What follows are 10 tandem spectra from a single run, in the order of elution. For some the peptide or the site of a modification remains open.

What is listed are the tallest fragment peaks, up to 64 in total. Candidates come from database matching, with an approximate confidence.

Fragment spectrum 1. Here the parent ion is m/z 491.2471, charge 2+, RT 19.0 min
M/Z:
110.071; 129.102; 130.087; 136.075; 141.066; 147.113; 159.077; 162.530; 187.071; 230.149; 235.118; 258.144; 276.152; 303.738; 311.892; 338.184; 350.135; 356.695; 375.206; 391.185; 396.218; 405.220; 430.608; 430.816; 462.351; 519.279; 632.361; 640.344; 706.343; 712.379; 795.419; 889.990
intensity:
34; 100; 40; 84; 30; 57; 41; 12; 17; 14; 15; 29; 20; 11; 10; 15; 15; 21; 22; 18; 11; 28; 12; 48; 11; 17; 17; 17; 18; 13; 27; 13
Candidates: {"GEYLKDEK": "secure, 99%"}
Assigned peaks: 147.113: y1; 276.152: y2; 391.185: y3; 519.279: y4; 632.361: y5; 795.419: y6; 187.071: b2; 350.135: b3; 706.343: b6; 129.102: y1-H2O; 130.087: y1-NH3; 258.144: y2-H2O; 159.077: a2; 136.075: imm. Y

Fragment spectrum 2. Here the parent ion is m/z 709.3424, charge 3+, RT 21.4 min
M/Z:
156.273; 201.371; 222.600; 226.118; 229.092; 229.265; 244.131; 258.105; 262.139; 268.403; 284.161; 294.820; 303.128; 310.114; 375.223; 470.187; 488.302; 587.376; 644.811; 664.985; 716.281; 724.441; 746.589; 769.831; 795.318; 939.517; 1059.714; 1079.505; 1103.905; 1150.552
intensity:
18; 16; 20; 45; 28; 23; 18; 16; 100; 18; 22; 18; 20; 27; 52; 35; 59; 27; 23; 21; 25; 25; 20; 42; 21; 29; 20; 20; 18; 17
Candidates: {"DDKENNLNNENTHVIIDK isolated at M+1": "probable, 90%"}
Assigned peaks: 262.139: y2; 375.223: y3; 488.302: y4; 587.376: y5; 724.441: y6; 939.517: y8; 716.281: b6; 769.831: b13++; 244.131: y2-H2O; 470.187: b4-H2O; 229.092: NN internal

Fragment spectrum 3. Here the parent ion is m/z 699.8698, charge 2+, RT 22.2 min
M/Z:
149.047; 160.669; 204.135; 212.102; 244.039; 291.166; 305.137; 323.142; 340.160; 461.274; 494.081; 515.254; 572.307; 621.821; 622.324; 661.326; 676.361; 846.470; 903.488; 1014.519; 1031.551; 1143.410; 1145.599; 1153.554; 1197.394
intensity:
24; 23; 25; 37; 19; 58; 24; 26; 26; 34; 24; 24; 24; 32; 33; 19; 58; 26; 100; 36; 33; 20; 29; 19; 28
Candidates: {"VGPNQGGLSQGLSGK": "secure, 99%"}
Assigned peaks: 204.135: y2; 291.166: y3; 461.274: y5; 676.361: y7; 846.470: y9; 903.488: y10; 1031.551: y11; 1145.599: y12; 621.821: y13++; 572.307: y6-NH3; 1014.519: y11-NH3; 212.102: PN internal; 340.160: PNQ internal; 622.324: y13++ iso1

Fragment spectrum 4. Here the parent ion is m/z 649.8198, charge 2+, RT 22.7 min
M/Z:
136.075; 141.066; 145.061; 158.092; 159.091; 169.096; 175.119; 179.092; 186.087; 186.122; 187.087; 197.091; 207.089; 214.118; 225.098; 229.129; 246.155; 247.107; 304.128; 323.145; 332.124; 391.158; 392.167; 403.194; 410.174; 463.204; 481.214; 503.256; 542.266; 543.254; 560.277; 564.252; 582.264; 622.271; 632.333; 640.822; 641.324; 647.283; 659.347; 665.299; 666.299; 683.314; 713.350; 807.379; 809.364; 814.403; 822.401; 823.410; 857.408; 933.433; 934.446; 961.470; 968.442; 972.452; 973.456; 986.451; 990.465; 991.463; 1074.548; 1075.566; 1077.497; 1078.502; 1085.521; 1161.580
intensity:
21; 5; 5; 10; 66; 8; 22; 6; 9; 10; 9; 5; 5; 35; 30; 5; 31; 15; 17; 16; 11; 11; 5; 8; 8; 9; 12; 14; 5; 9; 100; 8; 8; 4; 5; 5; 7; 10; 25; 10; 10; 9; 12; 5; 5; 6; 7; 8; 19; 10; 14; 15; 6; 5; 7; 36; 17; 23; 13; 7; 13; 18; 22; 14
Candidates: {"VNVED[Dehydrated]AGGETLGR": "outside chance, 35%"}
Assigned peaks: 175.119: y1; 632.333: y6; 857.408: y9; 986.451: y10; 1085.521: y11; 214.118: b2; 158.092: y1-NH3; 968.442: y10-H2O; 197.091: b2-NH3; 186.122: a2

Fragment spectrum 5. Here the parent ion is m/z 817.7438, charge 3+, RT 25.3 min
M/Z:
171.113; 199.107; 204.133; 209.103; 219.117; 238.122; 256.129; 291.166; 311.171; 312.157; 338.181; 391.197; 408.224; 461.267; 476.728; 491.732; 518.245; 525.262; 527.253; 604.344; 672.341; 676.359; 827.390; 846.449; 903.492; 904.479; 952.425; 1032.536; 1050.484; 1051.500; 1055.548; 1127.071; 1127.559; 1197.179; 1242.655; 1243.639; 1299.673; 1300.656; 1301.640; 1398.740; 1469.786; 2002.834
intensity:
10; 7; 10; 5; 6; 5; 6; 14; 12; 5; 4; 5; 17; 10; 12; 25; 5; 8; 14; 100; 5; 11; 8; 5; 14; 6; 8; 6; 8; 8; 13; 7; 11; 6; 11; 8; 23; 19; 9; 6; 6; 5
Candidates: {"TPGSSSGASLHAVGPNQGGLSQGLSGK": "probable, 90%"}
Assigned peaks: 204.133: y2; 291.166: y3; 461.267: y5; 676.359: y7; 903.492: y10; 1242.655: y13; 1299.673: y14; 1398.740: y15; 1469.786: y16; 1127.071: y25++; 199.107: b2; 256.129: b3; 491.732: b11++; 527.253: b12++; 1127.559: y12-H2O; 238.122: b3-H2O; 827.390: b10-H2O; 518.245: b12-H2O++; 171.113: a2; 209.103: HA internal; 338.181: SLH internal

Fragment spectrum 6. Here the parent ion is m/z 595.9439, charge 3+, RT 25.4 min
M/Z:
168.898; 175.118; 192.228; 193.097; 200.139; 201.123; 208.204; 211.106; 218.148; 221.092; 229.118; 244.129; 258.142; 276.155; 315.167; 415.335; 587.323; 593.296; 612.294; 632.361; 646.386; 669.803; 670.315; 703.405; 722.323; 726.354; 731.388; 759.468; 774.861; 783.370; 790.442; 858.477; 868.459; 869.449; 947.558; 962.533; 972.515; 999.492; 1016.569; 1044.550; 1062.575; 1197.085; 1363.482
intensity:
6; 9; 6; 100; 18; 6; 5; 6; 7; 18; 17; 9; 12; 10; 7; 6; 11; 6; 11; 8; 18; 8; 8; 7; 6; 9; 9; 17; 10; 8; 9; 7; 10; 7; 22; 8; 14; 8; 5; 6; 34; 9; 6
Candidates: {"GYNLN[Deamidated]SHMHVENIEK": "probable, 95%"}
Assigned peaks: 276.155: y2; 731.388: y6; 868.459: y7; 999.492: y8; 612.294: y10++; 669.803: y11++; 726.354: y12++; 783.370: y13++; 221.092: b2; 258.142: y2-H2O; 774.861: y13-NH3++; 193.097: a2; 201.123: LN[Deamidated]-CO internal; 229.118: LN[Deamidated] internal

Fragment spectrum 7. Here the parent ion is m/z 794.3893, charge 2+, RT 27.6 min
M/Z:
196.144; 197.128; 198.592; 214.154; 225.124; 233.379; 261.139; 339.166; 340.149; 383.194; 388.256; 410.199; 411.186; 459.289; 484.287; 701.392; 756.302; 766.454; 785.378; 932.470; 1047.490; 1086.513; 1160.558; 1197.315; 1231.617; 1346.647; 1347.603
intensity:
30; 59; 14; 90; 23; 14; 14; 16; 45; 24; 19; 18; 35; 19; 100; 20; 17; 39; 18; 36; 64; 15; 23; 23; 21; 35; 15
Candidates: {"QIDAIDC[Carbamidomethyl]ANQALQK": "secure, 99%"}
Assigned peaks: 388.256: y3; 459.289: y4; 701.392: y6; 932.470: y8; 1047.490: y9; 1160.558: y10; 1231.617: y11; 1346.647: y12; 225.124: b2-NH3; 339.166: b3-H2O; 340.149: b3-NH3; 410.199: b4-H2O; 411.186: b4-NH3; 214.154: a2; 785.378: prec-H2O++

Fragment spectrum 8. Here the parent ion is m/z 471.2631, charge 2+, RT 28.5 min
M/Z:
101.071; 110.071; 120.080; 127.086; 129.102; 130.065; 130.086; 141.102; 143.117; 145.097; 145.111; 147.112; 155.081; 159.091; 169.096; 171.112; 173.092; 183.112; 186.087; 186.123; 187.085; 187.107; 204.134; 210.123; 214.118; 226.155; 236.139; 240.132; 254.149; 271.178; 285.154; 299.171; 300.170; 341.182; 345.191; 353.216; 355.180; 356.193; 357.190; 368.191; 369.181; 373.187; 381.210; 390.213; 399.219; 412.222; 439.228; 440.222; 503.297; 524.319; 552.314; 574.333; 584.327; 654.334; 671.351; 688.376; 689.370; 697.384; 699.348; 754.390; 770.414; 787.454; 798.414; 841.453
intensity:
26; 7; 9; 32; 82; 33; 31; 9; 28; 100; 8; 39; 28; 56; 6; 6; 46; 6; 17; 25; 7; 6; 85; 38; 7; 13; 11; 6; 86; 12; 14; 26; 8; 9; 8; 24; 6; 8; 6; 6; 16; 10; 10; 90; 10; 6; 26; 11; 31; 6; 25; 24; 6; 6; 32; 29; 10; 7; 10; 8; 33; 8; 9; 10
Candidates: {"T[Dehydrated]AVNALWGK": "probable, 85%"}
Assigned peaks: 147.112: y1; 204.134: y2; 390.213: y3; 503.297: y4; 574.333: y5; 688.376: y6; 155.081: b2; 254.149: b3; 368.191: b4; 439.228: b5; 552.314: b6; 129.102: y1-H2O; 130.086: y1-NH3; 186.123: y2-H2O; 187.107: y2-NH3; 373.187: y3-NH3; 671.351: y6-NH3; 770.414: y7-NH3; 841.453: y8-NH3; 236.139: b3-H2O; 127.086: a2; 226.155: a3; 524.319: a6; 143.117: AV-CO internal; 171.112: AV internal; 186.087: NA internal; 214.118: VN internal; 285.154: AVN internal; 299.171: NAL internal; 300.170: LW internal; 356.193: AVNA internal; 357.190: LWG internal; 159.091: imm. W

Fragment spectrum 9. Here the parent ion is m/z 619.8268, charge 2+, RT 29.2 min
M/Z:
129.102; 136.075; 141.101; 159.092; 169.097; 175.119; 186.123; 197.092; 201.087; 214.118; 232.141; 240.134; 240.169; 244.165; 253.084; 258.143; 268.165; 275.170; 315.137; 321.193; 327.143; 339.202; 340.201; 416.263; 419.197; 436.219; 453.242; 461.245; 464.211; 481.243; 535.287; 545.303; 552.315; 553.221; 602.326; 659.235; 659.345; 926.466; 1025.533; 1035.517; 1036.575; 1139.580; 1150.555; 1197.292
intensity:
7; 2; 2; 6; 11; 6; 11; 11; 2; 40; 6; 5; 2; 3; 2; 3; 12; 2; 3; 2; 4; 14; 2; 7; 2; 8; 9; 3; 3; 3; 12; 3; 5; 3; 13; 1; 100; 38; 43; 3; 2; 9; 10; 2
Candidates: {"VNVD[Dehydrated]AVGGEALGR": "probable, 85%"}
Assigned peaks: 175.119: y1; 232.141: y2; 416.263: y4; 545.303: y5; 602.326: y6; 659.345: y7; 926.466: y10; 1025.533: y11; 1139.580: y12; 214.118: b2; 481.243: b5; 197.092: b2-NH3; 464.211: b5-NH3; 186.123: a2; 453.242: a5; 201.087: EA internal

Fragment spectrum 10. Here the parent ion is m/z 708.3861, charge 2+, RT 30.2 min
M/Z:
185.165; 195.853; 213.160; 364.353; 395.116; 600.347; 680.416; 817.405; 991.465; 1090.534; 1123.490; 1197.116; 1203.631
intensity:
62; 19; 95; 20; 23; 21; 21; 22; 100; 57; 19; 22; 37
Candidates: {"LVIVSSNCPSIQR": "probable, 90%"}
Assigned peaks: 600.347: y5; 817.405: y7; 991.465: y9; 1090.534: y10; 213.160: b2; 185.165: a2

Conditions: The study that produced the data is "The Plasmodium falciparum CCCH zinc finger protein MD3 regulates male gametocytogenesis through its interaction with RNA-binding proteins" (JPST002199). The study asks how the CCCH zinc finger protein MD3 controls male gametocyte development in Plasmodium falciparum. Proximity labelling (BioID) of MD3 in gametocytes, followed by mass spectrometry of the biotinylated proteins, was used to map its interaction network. The sample: organism: Plasmodium falciparum. The digesting enzyme was trypsin. Fragmentation mode: HCD.